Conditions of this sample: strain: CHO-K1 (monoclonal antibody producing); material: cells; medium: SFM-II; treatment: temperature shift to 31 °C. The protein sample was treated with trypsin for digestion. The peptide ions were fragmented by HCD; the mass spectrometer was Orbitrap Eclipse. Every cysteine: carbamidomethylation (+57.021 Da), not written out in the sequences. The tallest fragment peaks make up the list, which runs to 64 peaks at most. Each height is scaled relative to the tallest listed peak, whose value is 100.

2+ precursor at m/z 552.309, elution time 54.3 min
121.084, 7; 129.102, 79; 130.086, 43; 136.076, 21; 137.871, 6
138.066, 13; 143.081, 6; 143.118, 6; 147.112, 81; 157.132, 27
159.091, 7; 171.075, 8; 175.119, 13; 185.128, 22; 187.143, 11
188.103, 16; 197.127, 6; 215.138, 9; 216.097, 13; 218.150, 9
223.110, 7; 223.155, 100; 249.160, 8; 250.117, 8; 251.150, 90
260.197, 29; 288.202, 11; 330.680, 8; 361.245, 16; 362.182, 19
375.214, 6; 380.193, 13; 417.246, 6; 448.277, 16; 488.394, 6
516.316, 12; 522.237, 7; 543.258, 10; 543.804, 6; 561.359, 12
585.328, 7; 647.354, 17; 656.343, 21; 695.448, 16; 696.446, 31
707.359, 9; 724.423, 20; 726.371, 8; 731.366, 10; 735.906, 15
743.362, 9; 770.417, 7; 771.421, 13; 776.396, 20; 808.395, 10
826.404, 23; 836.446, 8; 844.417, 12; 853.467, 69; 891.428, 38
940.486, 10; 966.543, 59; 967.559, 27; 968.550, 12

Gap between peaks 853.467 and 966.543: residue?
Gap 113.076: leucine or isoleucine (L/I), residue mass 113.084.

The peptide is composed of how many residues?
It contains 9 residues.

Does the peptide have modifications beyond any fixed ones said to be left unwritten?
Modifications to report: none.

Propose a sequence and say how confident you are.
HLEYLSTLK, secure, 99%

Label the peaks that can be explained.
y1 at 147.112, y2 at 260.197, y3 at 361.245, y4 at 448.277, y5 at 561.359, y6 at 724.423, y7 at 853.467, y8 at 966.543, b2 at 251.150, b3 at 380.193, b4 at 543.258, b5 at 656.343, b6 at 743.362, b7 at 844.417, y1-H2O at 129.102, y1-NH3 at 130.086, y7-NH3 at 836.446, b3-H2O at 362.182, b7-H2O at 826.404, a2 at 223.155, parent-NH3++ at 543.804, TL-CO internal at 187.143, TL-H2O internal at 197.127, TL internal at 215.138, imm(Y) at 136.076